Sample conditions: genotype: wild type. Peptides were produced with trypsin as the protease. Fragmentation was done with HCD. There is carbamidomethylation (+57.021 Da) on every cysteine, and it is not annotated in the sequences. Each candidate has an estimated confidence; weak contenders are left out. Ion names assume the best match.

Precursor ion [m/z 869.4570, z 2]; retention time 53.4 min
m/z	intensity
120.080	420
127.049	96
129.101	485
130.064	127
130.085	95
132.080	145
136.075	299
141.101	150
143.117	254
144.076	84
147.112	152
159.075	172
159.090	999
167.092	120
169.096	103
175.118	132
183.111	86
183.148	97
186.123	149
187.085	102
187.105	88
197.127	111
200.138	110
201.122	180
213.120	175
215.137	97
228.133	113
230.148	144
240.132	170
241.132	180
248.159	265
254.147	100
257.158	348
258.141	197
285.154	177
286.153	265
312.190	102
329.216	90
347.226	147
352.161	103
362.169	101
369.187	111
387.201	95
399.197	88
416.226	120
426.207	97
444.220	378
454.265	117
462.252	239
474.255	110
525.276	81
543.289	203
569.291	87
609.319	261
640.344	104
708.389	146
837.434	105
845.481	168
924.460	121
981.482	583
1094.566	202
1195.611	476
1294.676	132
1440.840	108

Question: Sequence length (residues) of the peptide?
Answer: Length: 16 residues.

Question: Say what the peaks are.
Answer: y1 (147.112) | y2 (248.159) | y3 (347.226) | y4 (462.252) | y5 (609.319) | y6 (708.389) | y7 (837.434) | y8 (924.460) | y9 (981.482) | y10 (1094.566) | y11 (1195.611) | y12 (1294.676) | b2 (159.075) | b3 (258.141) | b4 (444.220) | b5 (543.289) | y1-H2O (129.101) | y1-NH3 (130.085) | y3-H2O (329.216) | b3-H2O (240.132) | b4-H2O (426.207) | b5-H2O (525.276) | a3 (230.148) | a4 (416.226) | int(VT-H2O) (183.111) | int(TL-H2O) (197.127) | int(VT) (201.122) | int(TL) (215.137) | int(VW) (286.153) | int(VFD) (362.169) | int(WVT-H2O) (369.187) | int(WVT) (387.201) | F immonium (120.080) | W immonium (159.090)

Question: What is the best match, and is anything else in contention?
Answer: TGVWVTLGSEVFDVTK
Confidence: very strong, 99%